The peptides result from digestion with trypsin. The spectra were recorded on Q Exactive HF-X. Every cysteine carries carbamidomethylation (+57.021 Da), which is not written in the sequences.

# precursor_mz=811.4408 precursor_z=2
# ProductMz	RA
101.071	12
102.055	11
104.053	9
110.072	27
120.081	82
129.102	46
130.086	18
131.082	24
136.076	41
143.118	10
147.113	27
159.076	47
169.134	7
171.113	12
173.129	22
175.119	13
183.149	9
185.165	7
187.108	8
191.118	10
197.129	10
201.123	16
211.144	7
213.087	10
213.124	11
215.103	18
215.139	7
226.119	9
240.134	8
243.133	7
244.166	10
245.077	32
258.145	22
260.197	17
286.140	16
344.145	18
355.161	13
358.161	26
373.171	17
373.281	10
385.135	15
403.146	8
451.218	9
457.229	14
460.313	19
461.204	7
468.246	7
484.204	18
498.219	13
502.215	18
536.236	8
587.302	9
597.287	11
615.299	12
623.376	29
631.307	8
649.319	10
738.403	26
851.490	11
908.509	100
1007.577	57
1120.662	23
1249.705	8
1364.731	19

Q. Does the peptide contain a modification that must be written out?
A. No modifications to list.

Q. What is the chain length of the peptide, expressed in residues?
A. Number of residues: 15.

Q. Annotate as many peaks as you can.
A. 147.113 y1, 260.197 y2, 373.281 y3, 460.313 y4, 623.376 y5, 738.403 y6, 851.490 y7, 908.509 y8, 1007.577 y9, 1120.662 y10, 1249.705 y11, 1364.731 y12, 159.076 b2, 258.145 b3, 373.171 b4, 502.215 b5, 615.299 b6, 129.102 y1-H2O, 130.086 y1-NH3, 240.134 b3-H2O, 355.161 b4-H2O, 484.204 b5-H2O, 597.287 b6-H2O, 131.082 a2, 587.302 a6, 143.118 internal AV-CO, 171.113 internal AV, 173.129 internal SL-CO, 187.108 internal VD-CO, 201.123 internal SL, 215.103 internal VD, 215.139 internal EL-CO, 243.133 internal EL, 245.077 internal DE, 286.140 internal AVD, 344.145 internal VDE, 358.161 internal DEL, 457.229 internal VDEL, 102.055 immonium E, 136.076 immonium Y

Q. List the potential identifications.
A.
#1 SAVDELVGIDYSLLK (secure)

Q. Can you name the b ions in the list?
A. b2, b3, b4, b5 and b6.

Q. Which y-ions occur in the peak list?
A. y1, y2, y3, y4, y5, y6, y7, y8, y9, y10, y11 and y12.